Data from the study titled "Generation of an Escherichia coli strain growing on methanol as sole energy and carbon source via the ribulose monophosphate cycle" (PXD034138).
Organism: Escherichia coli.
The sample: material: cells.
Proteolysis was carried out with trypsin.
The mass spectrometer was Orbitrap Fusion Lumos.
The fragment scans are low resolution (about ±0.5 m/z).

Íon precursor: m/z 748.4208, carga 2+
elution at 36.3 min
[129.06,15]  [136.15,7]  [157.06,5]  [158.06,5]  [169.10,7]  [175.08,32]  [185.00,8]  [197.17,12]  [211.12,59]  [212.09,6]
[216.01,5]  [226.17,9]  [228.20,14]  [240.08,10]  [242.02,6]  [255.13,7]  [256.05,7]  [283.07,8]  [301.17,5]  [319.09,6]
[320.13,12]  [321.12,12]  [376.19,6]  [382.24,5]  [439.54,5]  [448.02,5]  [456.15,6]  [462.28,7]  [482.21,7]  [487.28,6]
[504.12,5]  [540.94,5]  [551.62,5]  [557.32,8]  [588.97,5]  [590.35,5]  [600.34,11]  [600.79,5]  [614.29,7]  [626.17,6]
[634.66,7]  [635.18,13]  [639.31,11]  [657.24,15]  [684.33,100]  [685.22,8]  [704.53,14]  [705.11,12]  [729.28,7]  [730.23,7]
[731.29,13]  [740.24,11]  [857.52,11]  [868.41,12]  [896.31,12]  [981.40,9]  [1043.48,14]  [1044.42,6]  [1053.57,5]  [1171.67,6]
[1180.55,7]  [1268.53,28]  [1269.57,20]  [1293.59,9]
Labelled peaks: 175.08 y(1)+ +R, 487.28 y(4)+ +AQL, 600.34 y(5)+ +L, 729.28 y(6)+ +E, 857.52 y(7)+ +K, 1043.48 y(9)+ +GE, 1171.67 y(10)+ +Q, 1268.53 y(11)+ +P, 635.18 y(11)++, 228.20 b(2)+ +AR, 639.31 b(6)+, 320.13 b(6)++, 896.31 b(8)+ +KE, 157.06 y(1)-H2O+, 158.06 y(1)-NH3+, 211.12 b(2)-NH3+, 482.21 a(5)+, 868.41 a(8)+, 1180.55 a(11)+, 1293.59 a(12)+, 740.24 parent-NH3++, 1044.42 y(9)+ 13C, 1269.57 y(11)+ 13C
Best match: ARPQGEKELAQLR
Confidence: 99%
Formula: C63H110N22O20 | Error: +0.2 ppm | Matched intensity: 44% | Cleavages seen: 8 of 12 | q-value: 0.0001 | From protein: Oligopeptidase A (prlC, P27298) | Residues: 305-317 | Taxon: Escherichia coli